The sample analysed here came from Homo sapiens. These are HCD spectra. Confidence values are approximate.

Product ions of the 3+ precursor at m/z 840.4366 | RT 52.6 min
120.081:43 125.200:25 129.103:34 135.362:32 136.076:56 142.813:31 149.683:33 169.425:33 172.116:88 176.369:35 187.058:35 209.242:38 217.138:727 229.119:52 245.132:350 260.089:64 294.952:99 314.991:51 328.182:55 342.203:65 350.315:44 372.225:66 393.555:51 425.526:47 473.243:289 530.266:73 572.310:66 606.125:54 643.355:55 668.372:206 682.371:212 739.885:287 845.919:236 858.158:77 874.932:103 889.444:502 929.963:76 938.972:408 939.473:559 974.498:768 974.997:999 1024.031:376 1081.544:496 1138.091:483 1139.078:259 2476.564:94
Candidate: MLLDVAVSPDDRFILTADRDEK - high, 90%
PTMs: none
Molecular formula: C109H179N29O37S
Mass error: +5.6 ppm
Intensity explained: 81%
Bonds covered: 9 of 21
Protein match: tRNA (guanine-N(7)-)-methyltransferase non-catalytic subunit WDR4 (WDR4, P57081)
Observed mass: 2518.288 Da
Order taken from the database: M1-L2, P9-D10, R12-K22
Fragment assignments:
  120.081 immonium F
  129.103 y1-H2O+
  217.138 a2+
  229.119 int LD
  245.132 b2+
  342.203 int LLD
  473.243 b4+
  530.266 y4-NH3+
  572.310 b5+
  643.355 b6+
  682.371 y11++
  739.885 y12++
  845.919 y14++
  889.444 y15++
  929.963 y16-H2O++
  938.972 y16++
  939.473 y16++ M+1
  974.498 y17++
  974.997 y17++ M+1
  1024.031 y18++
  1081.544 y19++
  1138.091 y20++